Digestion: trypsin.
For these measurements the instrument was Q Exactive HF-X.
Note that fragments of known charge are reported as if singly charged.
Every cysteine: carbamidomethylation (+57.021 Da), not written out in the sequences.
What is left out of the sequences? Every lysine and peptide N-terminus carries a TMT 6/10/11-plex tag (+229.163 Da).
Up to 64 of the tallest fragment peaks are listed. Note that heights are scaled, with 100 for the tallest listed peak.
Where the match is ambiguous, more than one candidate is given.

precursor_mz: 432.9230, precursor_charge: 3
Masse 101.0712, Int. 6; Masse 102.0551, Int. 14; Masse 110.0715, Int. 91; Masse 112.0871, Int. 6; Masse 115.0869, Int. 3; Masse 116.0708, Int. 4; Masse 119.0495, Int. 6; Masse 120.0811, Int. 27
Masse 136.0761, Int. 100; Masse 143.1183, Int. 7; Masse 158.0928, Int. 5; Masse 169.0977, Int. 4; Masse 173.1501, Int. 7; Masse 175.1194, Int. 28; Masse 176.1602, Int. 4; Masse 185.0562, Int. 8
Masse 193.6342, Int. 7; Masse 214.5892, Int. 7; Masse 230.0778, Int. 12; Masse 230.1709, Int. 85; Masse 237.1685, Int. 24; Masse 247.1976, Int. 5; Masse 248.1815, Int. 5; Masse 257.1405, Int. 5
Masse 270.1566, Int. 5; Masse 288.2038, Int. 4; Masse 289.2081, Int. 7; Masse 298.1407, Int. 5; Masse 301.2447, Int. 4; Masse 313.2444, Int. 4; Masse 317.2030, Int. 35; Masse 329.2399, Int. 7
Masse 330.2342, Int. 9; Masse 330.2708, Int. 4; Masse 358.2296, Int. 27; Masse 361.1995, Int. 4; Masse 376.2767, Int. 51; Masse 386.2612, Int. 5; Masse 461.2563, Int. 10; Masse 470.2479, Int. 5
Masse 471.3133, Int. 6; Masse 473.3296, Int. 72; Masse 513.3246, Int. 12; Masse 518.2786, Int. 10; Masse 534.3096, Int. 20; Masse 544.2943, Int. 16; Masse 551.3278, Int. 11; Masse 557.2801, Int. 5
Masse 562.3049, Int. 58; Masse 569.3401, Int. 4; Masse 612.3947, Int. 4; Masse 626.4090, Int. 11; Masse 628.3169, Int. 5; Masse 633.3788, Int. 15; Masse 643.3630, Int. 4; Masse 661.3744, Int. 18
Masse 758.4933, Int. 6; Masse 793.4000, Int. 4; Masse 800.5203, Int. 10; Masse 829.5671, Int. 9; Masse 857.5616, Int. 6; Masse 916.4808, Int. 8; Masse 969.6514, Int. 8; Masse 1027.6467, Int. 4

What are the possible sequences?
SSGTVYPK (almost certain)

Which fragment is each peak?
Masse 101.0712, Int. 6 unknown; Masse 102.0551, Int. 14 unknown; Masse 110.0715, Int. 91 unknown; Masse 112.0871, Int. 6 unknown; Masse 115.0869, Int. 3 unknown; Masse 116.0708, Int. 4 unknown; Masse 119.0495, Int. 6 unknown; Masse 120.0811, Int. 27 unknown
Masse 136.0761, Int. 100 Y immonium; Masse 143.1183, Int. 7 unknown; Masse 158.0928, Int. 5 unknown; Masse 169.0977, Int. 4 unknown; Masse 173.1501, Int. 7 unknown; Masse 175.1194, Int. 28 unknown; Masse 176.1602, Int. 4 unknown; Masse 185.0562, Int. 8 unknown
Masse 193.6342, Int. 7 unknown; Masse 214.5892, Int. 7 unknown; Masse 230.0778, Int. 12 unknown; Masse 230.1709, Int. 85 intact tag; Masse 237.1685, Int. 24 y2++; Masse 247.1976, Int. 5 unknown; Masse 248.1815, Int. 5 unknown; Masse 257.1405, Int. 5 unknown
Masse 270.1566, Int. 5 unknown; Masse 288.2038, Int. 4 unknown; Masse 289.2081, Int. 7 a1; Masse 298.1407, Int. 5 unknown; Masse 301.2447, Int. 4 unknown; Masse 313.2444, Int. 4 unknown; Masse 317.2030, Int. 35 b1; Masse 329.2399, Int. 7 unknown
Masse 330.2342, Int. 9 unknown; Masse 330.2708, Int. 4 unknown; Masse 358.2296, Int. 27 unknown; Masse 361.1995, Int. 4 unknown; Masse 376.2767, Int. 51 y1; Masse 386.2612, Int. 5 unknown; Masse 461.2563, Int. 10 b3; Masse 470.2479, Int. 5 unknown
Masse 471.3133, Int. 6 unknown; Masse 473.3296, Int. 72 y2; Masse 513.3246, Int. 12 unknown; Masse 518.2786, Int. 10 unknown; Masse 534.3096, Int. 20 a4; Masse 544.2943, Int. 16 b4-H2O; Masse 551.3278, Int. 11 unknown; Masse 557.2801, Int. 5 unknown
Masse 562.3049, Int. 58 b4; Masse 569.3401, Int. 4 unknown; Masse 612.3947, Int. 4 unknown; Masse 626.4090, Int. 11 unknown; Masse 628.3169, Int. 5 unknown; Masse 633.3788, Int. 15 a5; Masse 643.3630, Int. 4 b5-H2O; Masse 661.3744, Int. 18 b5
Masse 758.4933, Int. 6 unknown; Masse 793.4000, Int. 4 unknown; Masse 800.5203, Int. 10 unknown; Masse 829.5671, Int. 9 unknown; Masse 857.5616, Int. 6 unknown; Masse 916.4808, Int. 8 unknown; Masse 969.6514, Int. 8 unknown; Masse 1027.6467, Int. 4 unknown